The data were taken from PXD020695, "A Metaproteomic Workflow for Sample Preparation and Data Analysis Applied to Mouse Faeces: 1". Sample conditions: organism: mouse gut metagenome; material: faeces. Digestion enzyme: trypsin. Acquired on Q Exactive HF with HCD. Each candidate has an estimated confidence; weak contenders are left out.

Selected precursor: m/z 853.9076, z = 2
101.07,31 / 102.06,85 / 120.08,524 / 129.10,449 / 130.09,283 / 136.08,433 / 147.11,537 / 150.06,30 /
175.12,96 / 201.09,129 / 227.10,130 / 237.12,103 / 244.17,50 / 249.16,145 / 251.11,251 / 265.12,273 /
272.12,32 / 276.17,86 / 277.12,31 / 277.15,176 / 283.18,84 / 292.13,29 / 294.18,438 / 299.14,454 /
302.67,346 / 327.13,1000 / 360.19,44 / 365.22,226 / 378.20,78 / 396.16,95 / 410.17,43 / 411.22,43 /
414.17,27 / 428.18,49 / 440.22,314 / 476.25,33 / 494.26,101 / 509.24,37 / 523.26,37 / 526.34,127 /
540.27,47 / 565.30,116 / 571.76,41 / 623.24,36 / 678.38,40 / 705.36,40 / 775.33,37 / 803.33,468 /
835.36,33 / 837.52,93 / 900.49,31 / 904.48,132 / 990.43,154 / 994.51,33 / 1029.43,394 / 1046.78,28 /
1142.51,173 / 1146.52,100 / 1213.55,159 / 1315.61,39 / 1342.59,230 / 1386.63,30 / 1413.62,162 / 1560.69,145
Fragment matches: 147.11 y1 | 120.08 imm F | 803.33 b7 | 129.10 y1-H2O | 294.18 y2 | 136.08 imm Y | 1029.43 b9 | 130.09 y1-NH3 | 1342.59 b12 | 365.22 y3 | 277.15 y2-NH3 | 1142.51 b10 | 1413.62 b13 | 1213.55 b11 | 1560.69 b14 | 904.48 y8 | 227.10 internal PE | 201.09 internal AE | 565.30 y5 | 494.26 y4 | 276.17 y2-H2O | 102.06 imm E | 540.27 internal PEIAE | 411.22 internal PEIA | 571.76 b10++ | 678.38 y6 | 705.36 y12++ | 775.33 a7 | 623.24 b6-NH3 | 476.25 y4-H2O | 272.12 internal AEA | 101.07 imm Q
First choice: [Gln->pyro-Glu]-QADREGYPEIAEAFK [99%]
Chemical formula: C76H111N19O26; Calculated mass: 1705.7948 Da; Mass error: +3.4 ppm; Explained intensity: 58%; Bonds covered: 8 of 14; Precursor neutral mass: 1705.801 Da